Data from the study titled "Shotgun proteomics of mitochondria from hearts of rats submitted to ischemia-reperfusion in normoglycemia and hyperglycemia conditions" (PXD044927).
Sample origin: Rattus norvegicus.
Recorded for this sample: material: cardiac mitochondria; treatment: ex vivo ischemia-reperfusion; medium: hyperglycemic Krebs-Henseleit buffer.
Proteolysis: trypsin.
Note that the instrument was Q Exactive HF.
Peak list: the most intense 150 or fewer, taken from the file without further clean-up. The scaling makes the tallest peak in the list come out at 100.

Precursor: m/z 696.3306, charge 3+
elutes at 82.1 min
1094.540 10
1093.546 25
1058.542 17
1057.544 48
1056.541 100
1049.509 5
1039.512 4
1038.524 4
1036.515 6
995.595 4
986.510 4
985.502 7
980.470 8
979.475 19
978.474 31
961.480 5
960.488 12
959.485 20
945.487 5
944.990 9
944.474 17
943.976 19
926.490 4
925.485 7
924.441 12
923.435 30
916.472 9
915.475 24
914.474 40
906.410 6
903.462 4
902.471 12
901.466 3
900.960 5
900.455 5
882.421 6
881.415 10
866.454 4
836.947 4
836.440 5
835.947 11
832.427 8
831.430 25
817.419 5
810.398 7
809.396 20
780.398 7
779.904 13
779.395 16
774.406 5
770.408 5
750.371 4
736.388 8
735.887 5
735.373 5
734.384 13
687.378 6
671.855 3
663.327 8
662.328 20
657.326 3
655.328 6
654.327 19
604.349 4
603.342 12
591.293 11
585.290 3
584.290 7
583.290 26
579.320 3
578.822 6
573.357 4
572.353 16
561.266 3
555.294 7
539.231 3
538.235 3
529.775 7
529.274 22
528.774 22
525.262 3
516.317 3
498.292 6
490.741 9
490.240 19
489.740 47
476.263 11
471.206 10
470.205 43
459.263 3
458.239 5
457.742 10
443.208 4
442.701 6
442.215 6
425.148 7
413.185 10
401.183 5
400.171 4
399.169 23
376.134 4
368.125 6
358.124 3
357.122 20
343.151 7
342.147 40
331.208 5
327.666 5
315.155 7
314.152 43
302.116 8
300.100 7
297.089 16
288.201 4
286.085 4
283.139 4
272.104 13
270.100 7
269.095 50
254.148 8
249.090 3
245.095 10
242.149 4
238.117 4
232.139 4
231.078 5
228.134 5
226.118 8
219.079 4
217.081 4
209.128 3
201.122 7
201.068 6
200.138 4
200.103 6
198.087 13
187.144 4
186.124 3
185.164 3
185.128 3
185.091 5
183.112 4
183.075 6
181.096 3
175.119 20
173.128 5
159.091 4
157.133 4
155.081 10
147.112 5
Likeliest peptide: C(+125.05)IGAIAM(+15.99)TEPGAGSDLQGVR, fairly confident
Modified residues: N-ethylmaleimide on C1 and oxidation on M7
Elemental formula: C86H143N25O31S2
Cleavages seen: 15 of 19
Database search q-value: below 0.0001
Protein match: Long-chain specific acyl-CoA dehydrogenase, mitochondrial (Acadl, P15650)
Order not fixed by the main ion series: C1-I2, M7-E9, G18-V19
Fragment ions:
175.12 y1
201.07 a1
226.12 internal PGA
242.15 internal IGA
283.14 internal PGAG
314.15 a2
315.16 a2 isotope
331.21 y3
342.15 b2
343.15 b2 isotope
399.17 b3
400.17 b3 isotope
459.26 y4
470.21 b4
471.21 b4 isotope
528.77 y11 2+
529.27 y11 2+ isotope
529.78 y11 2+ 2nd isotope
555.29 a5
572.35 y5
573.36 y5 isotope
583.29 b5
584.29 b5 isotope
585.29 b5 2nd isotope
654.33 b6
655.33 b6 isotope
687.38 y6
774.41 y7
809.40 y16 2+
831.43 y8
832.43 y8 isotope
902.47 y9
959.49 y10
960.49 y10 isotope
1038.52 y11-H2O
1039.51 y11-NH3
1056.54 y11
1057.54 y11 isotope
1058.54 y11 2nd isotope
Further peaks fit a co-eluting peptide: C(+125.05)LAPM(+15.99)MSEVIR (2+), giving y2 288.20, b3 413.19, y5 603.34, y6 734.38, y7 881.42, y8 978.47, y9 1049.51